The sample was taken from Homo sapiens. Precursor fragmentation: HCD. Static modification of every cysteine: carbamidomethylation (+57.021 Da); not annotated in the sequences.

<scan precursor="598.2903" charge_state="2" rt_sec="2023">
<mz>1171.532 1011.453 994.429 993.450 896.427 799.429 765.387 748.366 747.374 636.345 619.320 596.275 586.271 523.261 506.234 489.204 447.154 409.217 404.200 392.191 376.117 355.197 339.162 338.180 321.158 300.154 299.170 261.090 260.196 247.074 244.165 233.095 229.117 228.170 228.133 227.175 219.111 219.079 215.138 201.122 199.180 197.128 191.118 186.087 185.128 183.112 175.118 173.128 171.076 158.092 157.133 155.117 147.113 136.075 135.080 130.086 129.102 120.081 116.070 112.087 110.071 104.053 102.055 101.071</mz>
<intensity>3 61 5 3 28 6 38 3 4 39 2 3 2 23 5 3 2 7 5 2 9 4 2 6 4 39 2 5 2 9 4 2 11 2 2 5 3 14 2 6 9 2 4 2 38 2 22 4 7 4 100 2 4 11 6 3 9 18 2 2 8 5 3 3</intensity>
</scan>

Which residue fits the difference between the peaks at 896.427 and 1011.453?
Taking the difference yields 115.026, in agreement with aspartate (D), residue mass 115.027.

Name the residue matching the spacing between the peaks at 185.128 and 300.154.
The separation is 115.026, consistent with aspartate (D) at residue mass 115.027.

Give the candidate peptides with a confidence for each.
ALDMEINAYR
ID confidence: firm
Not ruled out: none close

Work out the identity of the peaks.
{"y1+": 175.118, "y2+": 338.180, "y3+": 409.217, "y4+": 523.261, "y5+": 636.345, "y6+": 765.387, "y7+": 896.427, "y8+": 1011.453, "y8++": 506.234, "b2+": 185.128, "b3+": 300.154, "y1-NH3+": 158.092, "y2-NH3+": 321.158, "y3-NH3+": 392.191, "y5-NH3+": 619.320, "y6-H2O+": 747.374, "y6-NH3+": 748.366, "y8-H2O+": 993.450, "y8-NH3+": 994.429, "a2+": 157.133, "internal-NA": 186.087, "internal-LD-CO": 201.122, "internal-DM-CO": 219.079, "internal-IN": 228.133, "internal-LD": 229.117, "internal-ME-CO": 233.095, "internal-DM": 247.074, "internal-ME": 261.090, "internal-INA": 299.170, "internal-DME": 376.117, "E immonium": 102.055, "M immonium": 104.053, "R-NH3 immonium": 112.087, "Y immonium": 136.075}

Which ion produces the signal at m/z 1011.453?
m/z 1011.453 represents y8+, namely the last 8 residues (DMEINAYR), charge 1+.

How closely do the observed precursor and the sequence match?
Theoretical m/z 598.2924; mass error -3.6 ppm.

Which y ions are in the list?
y1, y2, y3, y4, y5, y6, y7 and y8.

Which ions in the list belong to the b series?
b2 and b3.